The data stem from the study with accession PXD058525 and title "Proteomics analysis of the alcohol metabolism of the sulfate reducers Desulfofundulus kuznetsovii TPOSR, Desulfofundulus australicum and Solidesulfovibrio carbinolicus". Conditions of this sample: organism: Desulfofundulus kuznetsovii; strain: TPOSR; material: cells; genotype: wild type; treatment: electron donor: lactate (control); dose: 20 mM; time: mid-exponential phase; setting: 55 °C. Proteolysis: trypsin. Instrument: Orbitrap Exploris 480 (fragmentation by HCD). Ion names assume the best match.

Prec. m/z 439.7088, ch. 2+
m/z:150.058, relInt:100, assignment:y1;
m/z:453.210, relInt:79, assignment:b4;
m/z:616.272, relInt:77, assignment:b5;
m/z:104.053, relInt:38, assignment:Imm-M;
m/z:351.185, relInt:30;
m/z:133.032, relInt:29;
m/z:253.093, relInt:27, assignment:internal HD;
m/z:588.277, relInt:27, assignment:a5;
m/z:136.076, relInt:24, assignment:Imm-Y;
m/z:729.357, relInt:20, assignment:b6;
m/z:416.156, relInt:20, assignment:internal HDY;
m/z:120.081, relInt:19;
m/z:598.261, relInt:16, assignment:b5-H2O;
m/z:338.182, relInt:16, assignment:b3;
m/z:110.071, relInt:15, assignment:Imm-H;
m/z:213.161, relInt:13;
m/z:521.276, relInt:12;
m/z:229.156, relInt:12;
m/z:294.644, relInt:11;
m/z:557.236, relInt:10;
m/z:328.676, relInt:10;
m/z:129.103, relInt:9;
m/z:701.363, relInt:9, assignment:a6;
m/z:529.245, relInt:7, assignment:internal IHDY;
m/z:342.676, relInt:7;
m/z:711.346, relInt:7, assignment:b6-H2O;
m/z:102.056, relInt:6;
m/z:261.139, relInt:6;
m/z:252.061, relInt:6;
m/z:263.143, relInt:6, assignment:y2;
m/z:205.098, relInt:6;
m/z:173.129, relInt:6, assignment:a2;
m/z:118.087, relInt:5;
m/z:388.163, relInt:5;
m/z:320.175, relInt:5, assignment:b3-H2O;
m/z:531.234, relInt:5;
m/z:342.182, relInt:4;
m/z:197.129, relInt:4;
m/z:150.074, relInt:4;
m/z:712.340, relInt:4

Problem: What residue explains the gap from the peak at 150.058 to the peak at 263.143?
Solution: Measured gap 113.085 versus residue mass 113.084: a match to leucine or isoleucine (L/I).

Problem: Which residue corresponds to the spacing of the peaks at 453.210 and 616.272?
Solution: The interval measures 163.062 and matches tyrosine (Y), residue mass 163.063.

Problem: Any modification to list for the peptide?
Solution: No, none to report.

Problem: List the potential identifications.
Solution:
  SIHDYLM (prob. 0.90)

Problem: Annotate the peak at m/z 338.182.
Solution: The peak at m/z 338.182 comes from b3, that is, the first 3 residues (SIH), charge 1+.

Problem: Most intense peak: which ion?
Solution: m/z 150.058 represents y1, namely the last residue (M), charge 1+.

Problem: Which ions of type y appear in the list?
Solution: y1 and y2.

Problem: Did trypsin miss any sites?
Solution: No site was missed.